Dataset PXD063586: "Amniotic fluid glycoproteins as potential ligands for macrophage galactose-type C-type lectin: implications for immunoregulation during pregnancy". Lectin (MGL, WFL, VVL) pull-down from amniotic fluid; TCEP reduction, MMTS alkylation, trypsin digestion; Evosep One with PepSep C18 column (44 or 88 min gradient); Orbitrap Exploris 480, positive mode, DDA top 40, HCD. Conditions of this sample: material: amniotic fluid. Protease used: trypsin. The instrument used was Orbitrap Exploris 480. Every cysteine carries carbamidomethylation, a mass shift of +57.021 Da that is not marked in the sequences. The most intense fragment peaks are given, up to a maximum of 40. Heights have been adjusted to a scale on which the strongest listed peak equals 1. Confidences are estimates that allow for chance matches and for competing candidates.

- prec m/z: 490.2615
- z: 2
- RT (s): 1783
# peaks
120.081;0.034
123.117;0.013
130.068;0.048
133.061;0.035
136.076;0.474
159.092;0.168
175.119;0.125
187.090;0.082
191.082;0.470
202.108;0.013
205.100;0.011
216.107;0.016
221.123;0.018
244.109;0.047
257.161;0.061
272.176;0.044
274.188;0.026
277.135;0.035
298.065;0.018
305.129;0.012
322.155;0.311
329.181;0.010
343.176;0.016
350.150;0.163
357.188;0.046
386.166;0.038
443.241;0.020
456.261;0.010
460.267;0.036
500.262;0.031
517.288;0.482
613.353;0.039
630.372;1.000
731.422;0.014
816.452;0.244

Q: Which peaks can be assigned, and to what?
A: immonium Y 136.076 | immonium W 159.092 | y1 175.119 | internal-GW 244.109 | y2-NH3 257.161 | y2 274.188 | a2 322.155 | internal-GWV 343.176 | b2 350.150 | y3-NH3 443.241 | internal-IGWV 456.261 | y3 460.267 | y4-NH3 500.262 | y4 517.288 | y5 630.372 | y6 816.452

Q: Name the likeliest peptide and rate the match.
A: YWIGWVR
ID confidence: very high, 99%

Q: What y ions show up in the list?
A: y1, y2, y3, y4, y5 and y6.

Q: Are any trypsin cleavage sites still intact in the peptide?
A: It has none.

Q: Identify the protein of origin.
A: Immunoglobulin heavy variable 5-51 (IGHV5-51, A0A0C4DH38), residues 51 to 57.